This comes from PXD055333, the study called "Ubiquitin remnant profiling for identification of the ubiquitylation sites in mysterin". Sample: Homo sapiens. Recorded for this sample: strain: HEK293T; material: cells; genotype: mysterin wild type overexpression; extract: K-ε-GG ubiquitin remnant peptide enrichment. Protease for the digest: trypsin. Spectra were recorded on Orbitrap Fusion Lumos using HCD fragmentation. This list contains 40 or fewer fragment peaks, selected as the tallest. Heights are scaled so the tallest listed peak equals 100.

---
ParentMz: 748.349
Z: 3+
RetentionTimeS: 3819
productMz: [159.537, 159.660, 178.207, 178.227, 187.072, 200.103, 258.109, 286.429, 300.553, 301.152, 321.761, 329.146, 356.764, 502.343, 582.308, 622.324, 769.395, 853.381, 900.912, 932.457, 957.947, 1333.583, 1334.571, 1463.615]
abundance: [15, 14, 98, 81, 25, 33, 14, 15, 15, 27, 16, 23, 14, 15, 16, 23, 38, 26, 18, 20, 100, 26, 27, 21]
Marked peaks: 622.324 is y5, 769.395 is y6 +F, 932.457 is y7 +Y, 1333.583 is y11, 957.947 is y15^2+, 200.103 is b3 +AAG, 329.146 is b4 +E, 900.912 is y14-NH3^2+, 853.381 is b15-NH3^2+, 301.152 is a4, 187.072 is int GE, 258.109 is int AGE
Sequence: AAGEPIK[+114.0429]EGDNDYFTC[+57.0215]ITK [90%]
Molecular formula: C96H147N25O35S; Monoisotopic mass: 2242.0212 Da; Cleavages seen: 6 of 18; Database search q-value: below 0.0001; Protein: DnaJ homolog subfamily C member 2 (DNAJC2, Q99543); Residues: 125-143; Observed mass: 2242.025 Da; Order not fixed by the main ion series: A1-G3, P5-E8, G9-D12, T15-K19